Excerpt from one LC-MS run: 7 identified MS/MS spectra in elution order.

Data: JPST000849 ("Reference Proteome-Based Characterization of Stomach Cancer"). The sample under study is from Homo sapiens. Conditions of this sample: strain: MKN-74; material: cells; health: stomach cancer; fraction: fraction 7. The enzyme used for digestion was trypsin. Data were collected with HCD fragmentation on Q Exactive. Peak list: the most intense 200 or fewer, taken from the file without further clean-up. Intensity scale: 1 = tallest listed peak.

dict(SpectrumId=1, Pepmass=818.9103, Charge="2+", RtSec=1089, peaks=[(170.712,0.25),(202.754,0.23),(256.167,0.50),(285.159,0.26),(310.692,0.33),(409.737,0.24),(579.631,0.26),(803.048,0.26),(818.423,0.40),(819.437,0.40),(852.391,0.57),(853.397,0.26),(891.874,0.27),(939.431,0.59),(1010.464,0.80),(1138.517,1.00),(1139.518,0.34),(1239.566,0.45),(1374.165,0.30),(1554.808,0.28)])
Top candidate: AALAATGAASGGGGGGGGAGSR[Label:13C(6)]
Assignment confidence: 0.90
Fragment assignments: 256.167 b3; 852.391 y12; 853.397 y12 isotope; 939.431 y13; 1010.464 y14; 1138.517 y16; 1139.518 y16 isotope; 1239.566 y17

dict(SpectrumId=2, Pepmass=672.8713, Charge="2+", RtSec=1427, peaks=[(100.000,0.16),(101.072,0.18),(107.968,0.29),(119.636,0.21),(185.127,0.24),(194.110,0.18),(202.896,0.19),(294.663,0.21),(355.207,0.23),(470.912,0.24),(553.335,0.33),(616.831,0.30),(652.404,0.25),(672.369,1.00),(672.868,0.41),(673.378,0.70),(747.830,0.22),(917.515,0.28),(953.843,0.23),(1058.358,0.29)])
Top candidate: LAQDGAHVVVSSR[Label:13C(6)]
Assignment confidence: 0.90
Fragment assignments: 101.072 immonium Q; 185.127 b2; 355.207 y3; 553.335 y5; 652.404 y6; 672.868 prec²⁺; 917.515 y9

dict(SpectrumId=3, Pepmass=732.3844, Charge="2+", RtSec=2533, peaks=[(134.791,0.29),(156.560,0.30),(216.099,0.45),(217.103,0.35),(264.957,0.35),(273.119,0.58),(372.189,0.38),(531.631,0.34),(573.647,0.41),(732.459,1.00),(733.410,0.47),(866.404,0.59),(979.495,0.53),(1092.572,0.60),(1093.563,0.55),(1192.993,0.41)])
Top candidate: NTGVILANDANAER[Label:13C(6)]
Assignment confidence: 0.90
Fragment assignments: 216.099 b2; 273.119 b3; 372.189 b4; 866.404 y8; 979.495 y9; 1092.572 y10

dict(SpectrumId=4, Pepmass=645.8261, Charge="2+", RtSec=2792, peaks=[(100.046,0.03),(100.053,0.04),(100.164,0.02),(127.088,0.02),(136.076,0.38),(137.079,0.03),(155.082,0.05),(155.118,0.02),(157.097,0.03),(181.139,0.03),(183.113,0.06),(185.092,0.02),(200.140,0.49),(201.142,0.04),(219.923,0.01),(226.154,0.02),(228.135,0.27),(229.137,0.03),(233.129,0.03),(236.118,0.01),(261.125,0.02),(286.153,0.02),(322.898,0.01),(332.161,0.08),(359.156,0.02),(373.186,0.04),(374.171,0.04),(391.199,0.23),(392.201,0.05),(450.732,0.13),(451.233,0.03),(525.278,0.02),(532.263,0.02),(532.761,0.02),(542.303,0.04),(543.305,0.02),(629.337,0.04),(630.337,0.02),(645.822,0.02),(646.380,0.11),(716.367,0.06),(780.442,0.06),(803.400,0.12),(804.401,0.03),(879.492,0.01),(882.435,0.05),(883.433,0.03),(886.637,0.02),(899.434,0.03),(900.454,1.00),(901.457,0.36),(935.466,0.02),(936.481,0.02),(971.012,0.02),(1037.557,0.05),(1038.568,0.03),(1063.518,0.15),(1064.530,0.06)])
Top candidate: NLYPSSSPYTR[Label:13C(6)]
Assignment confidence: 0.99
Fragment assignments: 136.076 immonium Y; 137.079 immonium Y isotope; 157.097 int(PS-CO); 181.139 y1; 185.092 int(PS); 200.140 a2; 201.142 a2 isotope; 228.135 b2; 229.137 b2 isotope; 233.129 int(YP-CO); 261.125 int(YP); 359.156 int(PSSS); 373.186 b3-H2O; 374.171 b3-NH3; 391.199 b3; 392.201 b3 isotope; 450.732 y8²⁺; 451.233 y8²⁺ isotope; 525.278 y4-NH3; 532.263 y9²⁺; 532.761 y9²⁺ isotope; 542.303 y4; 543.305 y4 isotope; 629.337 y5; 630.337 y5 isotope; 645.822 prec²⁺; 716.367 y6; 803.400 y7; 804.401 y7 isotope; 882.435 y8-H2O; 883.433 y8-H2O isotope; 900.454 y8; 901.457 y8 isotope; 1063.518 y9; 1064.530 y9 isotope

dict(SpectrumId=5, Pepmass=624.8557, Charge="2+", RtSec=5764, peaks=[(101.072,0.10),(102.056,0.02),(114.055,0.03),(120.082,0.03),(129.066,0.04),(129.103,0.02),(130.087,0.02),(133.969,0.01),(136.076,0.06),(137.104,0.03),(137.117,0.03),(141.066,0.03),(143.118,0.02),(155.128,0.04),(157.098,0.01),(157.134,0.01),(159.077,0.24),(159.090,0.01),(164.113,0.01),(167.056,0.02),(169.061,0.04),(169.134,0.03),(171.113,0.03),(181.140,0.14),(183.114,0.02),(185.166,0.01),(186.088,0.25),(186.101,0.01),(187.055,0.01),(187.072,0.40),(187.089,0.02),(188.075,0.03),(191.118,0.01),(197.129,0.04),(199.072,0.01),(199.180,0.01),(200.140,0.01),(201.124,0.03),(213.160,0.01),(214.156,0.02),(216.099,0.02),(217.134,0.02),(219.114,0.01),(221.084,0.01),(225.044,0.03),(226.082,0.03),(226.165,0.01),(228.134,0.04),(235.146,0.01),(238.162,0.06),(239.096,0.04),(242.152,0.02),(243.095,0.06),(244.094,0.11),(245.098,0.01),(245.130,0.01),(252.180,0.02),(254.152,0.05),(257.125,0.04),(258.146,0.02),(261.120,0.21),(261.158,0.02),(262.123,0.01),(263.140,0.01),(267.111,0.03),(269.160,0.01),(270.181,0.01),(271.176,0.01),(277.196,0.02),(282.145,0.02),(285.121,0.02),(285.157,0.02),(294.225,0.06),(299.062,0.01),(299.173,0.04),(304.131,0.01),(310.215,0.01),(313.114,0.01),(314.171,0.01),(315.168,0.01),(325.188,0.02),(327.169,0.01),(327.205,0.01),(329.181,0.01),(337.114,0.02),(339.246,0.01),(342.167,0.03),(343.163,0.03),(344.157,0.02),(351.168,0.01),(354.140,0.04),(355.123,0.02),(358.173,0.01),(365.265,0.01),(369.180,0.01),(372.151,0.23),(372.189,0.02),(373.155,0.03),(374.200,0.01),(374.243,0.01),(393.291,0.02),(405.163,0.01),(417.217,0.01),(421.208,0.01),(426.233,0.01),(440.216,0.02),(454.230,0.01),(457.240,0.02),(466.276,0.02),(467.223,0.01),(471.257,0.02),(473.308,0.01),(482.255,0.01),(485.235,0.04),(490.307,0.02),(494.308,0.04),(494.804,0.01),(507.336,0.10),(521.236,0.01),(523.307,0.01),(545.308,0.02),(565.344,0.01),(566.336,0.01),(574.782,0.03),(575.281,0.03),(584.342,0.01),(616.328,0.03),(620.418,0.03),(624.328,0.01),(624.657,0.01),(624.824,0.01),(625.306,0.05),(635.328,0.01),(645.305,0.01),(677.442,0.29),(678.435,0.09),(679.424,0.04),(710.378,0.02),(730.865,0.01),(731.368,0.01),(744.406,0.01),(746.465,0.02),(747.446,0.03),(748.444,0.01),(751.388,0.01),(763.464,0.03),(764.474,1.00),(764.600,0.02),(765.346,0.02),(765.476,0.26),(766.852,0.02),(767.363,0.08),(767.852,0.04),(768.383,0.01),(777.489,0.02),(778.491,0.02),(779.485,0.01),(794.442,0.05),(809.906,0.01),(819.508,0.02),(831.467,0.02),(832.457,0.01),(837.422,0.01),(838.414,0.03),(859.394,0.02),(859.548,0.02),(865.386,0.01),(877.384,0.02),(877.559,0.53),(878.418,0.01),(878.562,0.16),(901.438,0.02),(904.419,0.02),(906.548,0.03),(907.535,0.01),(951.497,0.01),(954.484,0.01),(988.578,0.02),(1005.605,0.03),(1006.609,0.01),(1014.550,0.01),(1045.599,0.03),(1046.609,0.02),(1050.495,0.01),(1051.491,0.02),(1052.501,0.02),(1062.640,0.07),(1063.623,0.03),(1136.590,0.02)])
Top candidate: DAGQISGLNVLR[Label:13C(6)]
Assignment confidence: 0.99
Fragment assignments: 101.072 immonium Q; 129.066 int(AG); 143.118 int(GL-CO); 159.077 a2; 164.113 y1-NH3; 169.061 b2-H2O; 171.113 int(GL); 181.140 y1; 183.114 int(IS-H2O); 185.166 int(VL-CO); 186.088 int(GQ); 187.072 b2; 188.075 b2 isotope; 200.140 int(LN-CO); 201.124 int(IS); 213.160 int(VL); 214.156 int(QI-CO); 216.099 a3; 226.082 b3-H2O; 228.134 int(LN); 242.152 int(QI); 244.094 b3; 245.098 b3 isotope; 257.125 int(AGQ); 258.146 int(ISG); 277.196 y2-NH3; 285.157 int(GLN); 294.225 y2; 299.173 int(GQI); 327.205 int(LNV); 329.181 int(QIS); 344.157 a4; 354.140 b4-H2O; 355.123 b4-NH3; 372.151 b4; 372.189 int(SGLN); 373.155 b4 isotope; 393.291 y3; 457.240 a5; 467.223 b5-H2O; 485.235 b5; 490.307 y4-NH3; 494.308 y9-H2O²⁺; 494.804 y9-NH3²⁺; 507.336 y4; 523.307 y10-NH3²⁺; 620.418 y5; 677.442 y6; 746.465 y7-H2O; 747.446 y7-NH3; 748.444 y7-NH3 isotope; 764.474 y7; 765.476 y7 isotope; 838.414 b9-H2O; 859.548 y8-H2O; 877.559 y8; 878.562 y8 isotope; 1062.640 y10

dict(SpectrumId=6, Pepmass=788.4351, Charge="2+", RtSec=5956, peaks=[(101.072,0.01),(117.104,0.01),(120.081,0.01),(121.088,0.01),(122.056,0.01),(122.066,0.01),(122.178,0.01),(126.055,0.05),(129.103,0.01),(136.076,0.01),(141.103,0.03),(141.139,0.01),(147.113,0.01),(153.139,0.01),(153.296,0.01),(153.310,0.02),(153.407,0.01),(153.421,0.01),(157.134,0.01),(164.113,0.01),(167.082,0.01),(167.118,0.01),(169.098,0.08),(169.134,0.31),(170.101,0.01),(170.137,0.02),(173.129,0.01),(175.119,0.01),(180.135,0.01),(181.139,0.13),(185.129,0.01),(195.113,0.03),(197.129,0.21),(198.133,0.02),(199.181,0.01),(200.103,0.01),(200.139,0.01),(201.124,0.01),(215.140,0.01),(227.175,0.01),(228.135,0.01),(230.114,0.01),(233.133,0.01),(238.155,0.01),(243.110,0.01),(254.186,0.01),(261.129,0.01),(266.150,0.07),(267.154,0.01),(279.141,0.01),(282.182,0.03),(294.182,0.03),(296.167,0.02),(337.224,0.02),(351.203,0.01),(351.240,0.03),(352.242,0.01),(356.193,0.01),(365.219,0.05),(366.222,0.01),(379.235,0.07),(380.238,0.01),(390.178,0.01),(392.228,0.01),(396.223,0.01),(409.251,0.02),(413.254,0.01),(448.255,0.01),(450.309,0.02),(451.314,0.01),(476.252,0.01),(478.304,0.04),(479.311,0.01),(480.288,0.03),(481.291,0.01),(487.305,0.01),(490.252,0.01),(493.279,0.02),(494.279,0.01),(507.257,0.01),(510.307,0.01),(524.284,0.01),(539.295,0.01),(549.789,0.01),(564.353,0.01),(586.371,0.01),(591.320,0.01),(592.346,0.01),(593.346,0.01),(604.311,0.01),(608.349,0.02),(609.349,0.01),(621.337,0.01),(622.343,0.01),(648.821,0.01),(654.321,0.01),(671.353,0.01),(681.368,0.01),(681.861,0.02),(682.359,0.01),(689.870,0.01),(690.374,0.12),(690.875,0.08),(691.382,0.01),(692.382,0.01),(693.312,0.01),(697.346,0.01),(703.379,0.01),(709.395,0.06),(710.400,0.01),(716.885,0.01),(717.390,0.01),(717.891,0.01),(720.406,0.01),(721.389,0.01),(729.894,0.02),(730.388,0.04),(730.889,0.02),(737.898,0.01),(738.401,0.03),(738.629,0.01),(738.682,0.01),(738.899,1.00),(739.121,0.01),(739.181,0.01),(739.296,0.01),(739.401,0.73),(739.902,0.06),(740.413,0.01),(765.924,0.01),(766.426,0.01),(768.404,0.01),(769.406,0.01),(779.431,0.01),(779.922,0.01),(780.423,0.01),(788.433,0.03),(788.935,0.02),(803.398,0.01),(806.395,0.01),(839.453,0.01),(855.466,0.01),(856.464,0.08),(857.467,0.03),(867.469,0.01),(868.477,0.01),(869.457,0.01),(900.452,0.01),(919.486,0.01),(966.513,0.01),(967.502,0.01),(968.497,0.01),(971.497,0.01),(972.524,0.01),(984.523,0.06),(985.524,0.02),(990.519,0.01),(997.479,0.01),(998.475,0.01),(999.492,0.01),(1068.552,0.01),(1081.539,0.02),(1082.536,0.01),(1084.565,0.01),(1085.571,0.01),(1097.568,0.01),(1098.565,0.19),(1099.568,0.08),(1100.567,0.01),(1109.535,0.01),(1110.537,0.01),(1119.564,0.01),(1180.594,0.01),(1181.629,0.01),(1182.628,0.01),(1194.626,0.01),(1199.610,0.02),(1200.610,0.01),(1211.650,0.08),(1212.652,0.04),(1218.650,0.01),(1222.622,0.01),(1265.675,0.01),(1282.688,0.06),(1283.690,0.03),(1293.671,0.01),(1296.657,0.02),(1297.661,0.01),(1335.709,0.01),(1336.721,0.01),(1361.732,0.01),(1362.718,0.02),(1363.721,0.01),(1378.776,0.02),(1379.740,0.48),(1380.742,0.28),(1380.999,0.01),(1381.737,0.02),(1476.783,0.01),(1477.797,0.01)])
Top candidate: VPPAINQFTQALDR[Label:13C(6)]
Assignment confidence: 0.99
Fragment assignments: 101.072 immonium Q; 120.081 immonium F; 141.103 int(PA-CO); 157.134 int(AI-CO); 164.113 y1-NH3; 167.118 int(PP-CO); 169.098 int(PA); 169.134 a2; 170.101 int(PA) isotope; 170.137 a2 isotope; 181.139 y1; 185.129 int(AI); 195.113 int(PP); 197.129 b2; 198.133 b2 isotope; 200.103 int(QA); 200.139 int(IN-CO); 228.135 int(IN); 230.114 int(TQ); 243.110 int(NQ); 266.150 int(PPA); 267.154 int(PPA) isotope; 279.141 y2-NH3; 282.182 int(PAI); 294.182 b3; 296.167 y2; 337.224 a4; 356.193 int(INQ); 365.219 b4; 366.222 b4 isotope; 379.235 int(PPAI); 380.238 int(PPAI) isotope; 390.178 int(NQF); 392.228 y3-NH3; 396.223 int(PAIN); 409.251 y3; 450.309 a5; 451.314 a5 isotope; 478.304 b5; 479.311 b5 isotope; 480.288 y4; 481.291 y4 isotope; 493.279 int(PPAIN); 494.279 int(PPAIN) isotope; 524.284 int(PAINQ); 549.789 y9²⁺; 564.353 a6; 591.320 y5-NH3; 592.346 b6; 593.346 b6 isotope; 608.349 y5; 609.349 y5 isotope; 621.337 int(PPAINQ); 622.343 int(PPAINQ) isotope; 671.353 int(PAINQF); 681.368 y12-H2O²⁺; 681.861 y12-NH3²⁺; 682.359 y12-NH3²⁺ isotope; 690.374 y12²⁺; 690.875 y12²⁺ isotope; 691.382 y12²⁺ 2nd isotope; 703.379 b7-NH3; 709.395 y6; 710.400 y6 isotope; 720.406 b7; 729.894 y13-H2O²⁺; 730.388 y13-NH3²⁺; 730.889 y13-NH3²⁺ isotope; 738.899 y13²⁺; 779.431 prec-H2O²⁺; 779.922 prec-NH3²⁺; 780.423 prec-NH3²⁺ isotope; 788.433 prec²⁺; 788.935 prec²⁺ isotope; 856.464 y7; 857.467 y7 isotope; 867.469 b8; 868.477 b8 isotope; 966.513 y8-H2O; 967.502 y8-NH3; 968.497 y8-NH3 isotope; 984.523 y8; 985.524 y8 isotope; 1081.539 y9-NH3; 1082.536 y9-NH3 isotope; 1098.565 y9; 1099.568 y9 isotope; 1100.567 y9 2nd isotope; 1194.626 y10-NH3; 1211.650 y10; 1212.652 y10 isotope; 1282.688 y11; 1283.690 y11 isotope; 1361.732 y12-H2O; 1362.718 y12-NH3; 1363.721 y12-NH3 isotope; 1379.740 y12; 1380.742 y12 isotope; 1381.737 y12 2nd isotope; 1476.783 y13; 1477.797 y13 isotope

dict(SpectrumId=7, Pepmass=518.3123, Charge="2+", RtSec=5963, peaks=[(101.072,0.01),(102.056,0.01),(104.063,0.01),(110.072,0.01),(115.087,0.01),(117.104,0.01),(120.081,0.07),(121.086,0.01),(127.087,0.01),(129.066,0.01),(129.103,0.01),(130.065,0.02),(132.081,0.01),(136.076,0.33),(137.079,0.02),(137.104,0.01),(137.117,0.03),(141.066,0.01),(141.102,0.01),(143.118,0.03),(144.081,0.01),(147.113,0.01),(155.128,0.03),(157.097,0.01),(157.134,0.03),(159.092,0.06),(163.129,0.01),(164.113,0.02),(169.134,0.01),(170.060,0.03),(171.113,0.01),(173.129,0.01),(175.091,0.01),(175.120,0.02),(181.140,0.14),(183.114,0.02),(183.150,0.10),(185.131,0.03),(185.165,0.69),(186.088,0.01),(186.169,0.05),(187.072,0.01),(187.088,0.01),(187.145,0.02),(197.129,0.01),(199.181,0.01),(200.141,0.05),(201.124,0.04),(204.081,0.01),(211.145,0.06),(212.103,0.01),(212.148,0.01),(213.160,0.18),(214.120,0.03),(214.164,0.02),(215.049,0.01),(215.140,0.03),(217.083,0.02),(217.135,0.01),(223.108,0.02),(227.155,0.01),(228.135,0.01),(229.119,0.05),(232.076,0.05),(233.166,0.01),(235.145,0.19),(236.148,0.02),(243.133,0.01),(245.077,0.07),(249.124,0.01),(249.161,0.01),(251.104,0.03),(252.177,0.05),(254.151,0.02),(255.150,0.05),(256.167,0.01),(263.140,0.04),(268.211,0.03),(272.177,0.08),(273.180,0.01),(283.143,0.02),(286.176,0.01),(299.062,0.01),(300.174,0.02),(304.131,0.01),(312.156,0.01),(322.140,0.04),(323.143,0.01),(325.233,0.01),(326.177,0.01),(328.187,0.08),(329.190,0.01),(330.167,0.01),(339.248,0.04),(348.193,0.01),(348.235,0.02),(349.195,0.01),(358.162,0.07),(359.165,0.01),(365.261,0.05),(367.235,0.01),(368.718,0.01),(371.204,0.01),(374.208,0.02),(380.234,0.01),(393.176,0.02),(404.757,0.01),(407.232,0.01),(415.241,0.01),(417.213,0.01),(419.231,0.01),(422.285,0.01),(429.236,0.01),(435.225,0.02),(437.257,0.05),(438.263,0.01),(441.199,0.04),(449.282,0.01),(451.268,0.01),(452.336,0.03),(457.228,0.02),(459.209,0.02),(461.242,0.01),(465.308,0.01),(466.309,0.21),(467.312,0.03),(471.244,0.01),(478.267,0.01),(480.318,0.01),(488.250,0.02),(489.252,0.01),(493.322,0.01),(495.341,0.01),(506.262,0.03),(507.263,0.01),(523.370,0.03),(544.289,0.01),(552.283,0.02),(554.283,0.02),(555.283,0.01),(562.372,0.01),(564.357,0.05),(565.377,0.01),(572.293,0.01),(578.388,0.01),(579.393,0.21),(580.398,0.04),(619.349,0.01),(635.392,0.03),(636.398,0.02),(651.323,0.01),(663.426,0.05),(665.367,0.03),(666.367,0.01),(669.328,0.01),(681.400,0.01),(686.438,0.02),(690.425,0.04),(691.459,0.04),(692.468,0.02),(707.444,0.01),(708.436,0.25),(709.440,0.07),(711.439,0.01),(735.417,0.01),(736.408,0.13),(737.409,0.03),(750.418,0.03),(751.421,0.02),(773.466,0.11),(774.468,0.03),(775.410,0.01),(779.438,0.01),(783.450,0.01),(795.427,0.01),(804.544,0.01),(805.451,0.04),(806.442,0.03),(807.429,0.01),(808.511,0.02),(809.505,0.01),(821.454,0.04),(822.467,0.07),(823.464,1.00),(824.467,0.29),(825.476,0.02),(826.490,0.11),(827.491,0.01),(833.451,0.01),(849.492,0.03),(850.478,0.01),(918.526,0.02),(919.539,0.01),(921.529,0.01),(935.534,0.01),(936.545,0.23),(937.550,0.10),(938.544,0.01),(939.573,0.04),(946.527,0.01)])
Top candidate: VLDELTLAR[Label:13C(6)]
Assignment confidence: 0.99
Fragment assignments: 102.056 immonium E; 157.134 int(LA-CO); 163.129 y1-H2O; 164.113 y1-NH3; 181.140 y1; 185.131 int(LA); 185.165 a2; 186.169 a2 isotope; 187.145 int(LT-CO); 197.129 int(LT-H2O); 201.124 int(LD-CO); 213.160 b2; 214.164 b2 isotope; 215.140 int(LT); 217.083 int(DE-CO); 229.119 int(LD); 243.133 int(EL); 245.077 int(DE); 252.177 y2; 286.176 int(TLA); 328.187 b3; 329.190 b3 isotope; 348.235 y3-NH3; 358.162 int(LDE); 359.165 int(LDE) isotope; 365.261 y3; 429.236 a4; 449.282 y4-NH3; 457.228 b4; 459.209 int(DELT); 466.309 y4; 467.312 y4 isotope; 471.244 int(LDEL); 562.372 y5-NH3; 579.393 y5; 580.398 y5 isotope; 690.425 y6-H2O; 708.436 y6; 709.440 y6 isotope; 805.451 y7-H2O; 806.442 y7-NH3; 823.464 y7; 824.467 y7 isotope; 825.476 y7 2nd isotope; 936.545 y8; 937.550 y8 isotope